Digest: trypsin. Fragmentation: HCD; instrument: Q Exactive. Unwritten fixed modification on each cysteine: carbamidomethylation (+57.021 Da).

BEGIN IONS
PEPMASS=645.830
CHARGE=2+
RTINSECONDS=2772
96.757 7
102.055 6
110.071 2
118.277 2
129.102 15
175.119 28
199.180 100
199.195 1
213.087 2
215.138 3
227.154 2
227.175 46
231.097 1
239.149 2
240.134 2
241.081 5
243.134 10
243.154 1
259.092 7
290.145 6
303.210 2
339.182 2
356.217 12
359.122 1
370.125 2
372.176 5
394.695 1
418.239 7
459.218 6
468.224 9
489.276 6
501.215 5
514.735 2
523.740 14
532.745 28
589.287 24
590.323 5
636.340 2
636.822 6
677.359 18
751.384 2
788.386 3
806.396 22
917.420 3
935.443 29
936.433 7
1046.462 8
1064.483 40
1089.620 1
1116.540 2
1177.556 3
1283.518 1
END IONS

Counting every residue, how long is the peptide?
11 amino acid residues.

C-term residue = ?
Arginine [R].

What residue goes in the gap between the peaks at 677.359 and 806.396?
Delta = 129.037; match: glutamate (E) (residue mass 129.043).

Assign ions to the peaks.
175.119 [y(1) +R] | 290.145 [y(2) +D] | 418.239 [y(3) +K] | 489.276 [y(4) +A] | 590.323 [y(5) +T] | 677.359 [y(6) +S] | 339.182 [y(6)++] | 806.396 [y(7) +E] | 935.443 [y(8) +E] | 468.224 [y(8)++] | 1064.483 [y(9) +E] | 532.745 [y(9)++] | 589.287 [y(10)++ +L] | 227.175 [b(2) +IL] | 356.217 [b(3) +E] | 1116.540 [b(10)] | 788.386 [y(7)-H2O] | 394.695 [y(7)-H2O++] | 459.218 [y(8)-H2O++] | 523.740 [y(9)-H2O++] | 199.180 [a(2)] | 636.822 [p-H2O++] | 215.138 [int LE-CO] | 231.097 [int EE-CO] | 241.081 [int EE-H2O] | 243.134 [int LE] | 259.092 [int EE] | 372.176 [int LEE] | 501.215 [int LEEE] | 102.055 [immonium E]

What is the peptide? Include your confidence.
- ILEEESTAKDR [almost certain, 99%]

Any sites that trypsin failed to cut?
1: after K9.

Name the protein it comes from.
Uncharacterized protein (TRIADDRAFT_62630, B3SED8, Trichoplax adhaerens), residues 690 to 700.

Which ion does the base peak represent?
m/z 199.180 is identified as a(2), representing the first 2 residues (IL), charge 1+, minus CO.

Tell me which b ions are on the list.
b2, b3 and b10.